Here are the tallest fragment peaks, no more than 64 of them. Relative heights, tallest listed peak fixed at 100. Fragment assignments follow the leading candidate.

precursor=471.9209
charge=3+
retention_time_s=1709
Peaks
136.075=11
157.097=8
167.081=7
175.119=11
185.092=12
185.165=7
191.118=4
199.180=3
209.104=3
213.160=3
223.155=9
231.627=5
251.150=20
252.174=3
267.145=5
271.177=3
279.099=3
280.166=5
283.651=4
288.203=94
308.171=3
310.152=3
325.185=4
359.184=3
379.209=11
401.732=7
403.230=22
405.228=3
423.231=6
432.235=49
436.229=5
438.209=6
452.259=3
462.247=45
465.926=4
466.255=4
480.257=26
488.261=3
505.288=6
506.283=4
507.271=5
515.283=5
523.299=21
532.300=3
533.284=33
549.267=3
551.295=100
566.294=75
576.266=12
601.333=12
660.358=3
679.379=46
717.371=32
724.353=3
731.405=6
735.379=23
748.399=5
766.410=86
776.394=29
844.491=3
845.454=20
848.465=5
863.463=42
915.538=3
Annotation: 175.119 -> y1 +R | 288.203 -> y2 +L | 403.230 -> y3 +D | 566.294 -> y4 +Y | 283.651 -> y4++ | 679.379 -> y5 +L | 766.410 -> y6 +S | 863.463 -> y7 +P | 432.235 -> y7++ | 251.150 -> b2 +HL | 308.171 -> b3 +G | 379.209 -> b4 +A | 480.257 -> b5 +T | 551.295 -> b6 +A | 735.379 -> b8 +PS | 848.465 -> b9 +L | 271.177 -> y2-NH3 | 549.267 -> y4-NH3 | 748.399 -> y6-H2O | 845.454 -> y7-H2O | 423.231 -> y7-H2O++ | 462.247 -> b5-H2O | 231.627 -> b5-H2O++ | 533.284 -> b6-H2O | 267.145 -> b6-H2O++ | 717.371 -> b8-H2O | 223.155 -> a2 | 452.259 -> a5 | 523.299 -> a6 | 157.097 -> internal PS-CO | 167.081 -> internal PS-H2O | 185.092 -> internal PS | 279.099 -> internal YD | 576.266 -> internal PSLYD | 136.075 -> imm. Y
Candidates, best first: {"HLGATAPSLYDLR": "99%"}
Mods: none
Formula: C63H100N18O19
Mass error: -0.2 ppm
Protein: Benzoyl-CoA oxygenase component B (boxB, A0A0D8FYF5)
Observed mass: 1412.741 Da
Residues the ladder does not order: H1-L2

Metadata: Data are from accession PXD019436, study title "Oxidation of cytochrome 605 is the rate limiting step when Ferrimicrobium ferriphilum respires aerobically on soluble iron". Sample origin: Ferrimicrobium acidiphilum DSM 19497. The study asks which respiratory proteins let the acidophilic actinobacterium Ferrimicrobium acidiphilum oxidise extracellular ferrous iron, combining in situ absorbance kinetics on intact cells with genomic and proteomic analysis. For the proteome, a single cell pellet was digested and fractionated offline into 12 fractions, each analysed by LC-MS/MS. The sample: strain: DSM 19497; material: cells. Enzyme: trypsin. MS2 spectra: HCD, acquired on Orbitrap Fusion.